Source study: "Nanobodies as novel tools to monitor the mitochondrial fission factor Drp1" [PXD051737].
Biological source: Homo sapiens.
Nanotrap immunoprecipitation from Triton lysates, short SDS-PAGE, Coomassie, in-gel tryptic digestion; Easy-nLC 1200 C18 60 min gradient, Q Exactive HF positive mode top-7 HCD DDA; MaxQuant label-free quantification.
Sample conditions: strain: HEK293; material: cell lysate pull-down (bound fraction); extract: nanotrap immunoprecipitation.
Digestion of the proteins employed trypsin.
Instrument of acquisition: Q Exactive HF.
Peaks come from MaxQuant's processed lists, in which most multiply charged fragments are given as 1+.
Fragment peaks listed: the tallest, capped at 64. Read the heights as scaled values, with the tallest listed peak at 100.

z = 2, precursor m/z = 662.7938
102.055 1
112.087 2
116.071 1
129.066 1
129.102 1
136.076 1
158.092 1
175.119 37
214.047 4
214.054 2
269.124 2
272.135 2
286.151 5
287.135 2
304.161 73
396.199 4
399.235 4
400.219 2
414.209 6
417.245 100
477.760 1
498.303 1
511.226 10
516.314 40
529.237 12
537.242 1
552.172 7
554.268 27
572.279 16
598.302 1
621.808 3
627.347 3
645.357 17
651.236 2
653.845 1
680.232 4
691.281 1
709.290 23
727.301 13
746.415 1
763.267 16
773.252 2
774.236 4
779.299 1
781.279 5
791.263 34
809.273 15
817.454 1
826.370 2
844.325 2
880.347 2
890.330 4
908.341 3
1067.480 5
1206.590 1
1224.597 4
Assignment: EQRDC[+47.9847]EVIER
Confidence in the match: high
Formula: C50H85N17O23S
Calculated monoisotopic mass: 1323.5725 Da
Precursor error: +0.4 ppm
Matched intensity: 73%
Source protein: Dynamin-1-like protein (DNM1L, O00429)
Position in protein: 640-649
Measured neutral mass: 1323.573 Da
Labelled peaks: y(1) = 175.119; y(2) = 304.161; y(3) = 417.245; y(4) = 516.314; y(5) = 645.357; y(8) = 1067.480; b(3) = 414.209; b(4) = 529.237; b(5) = 680.232; b(6) = 809.273; b(7) = 908.341; y(1)-NH3 = 158.092; y(2)-H2O = 286.151; y(2)-NH3 = 287.135; y(3)-H2O = 399.235; y(3)-NH3 = 400.219; y(4)-H2O = 498.303; y(5)-H2O = 627.347; b(3)-H2O = 396.199; b(6)-H2O = 791.263; b(7)-H2O = 890.330; a(1) = 102.055; a(6) = 781.279; a(7) = 880.347; RD internal = 272.135; RDC[+47.9847]E internal = 552.172; Imm-R-NH3 = 112.087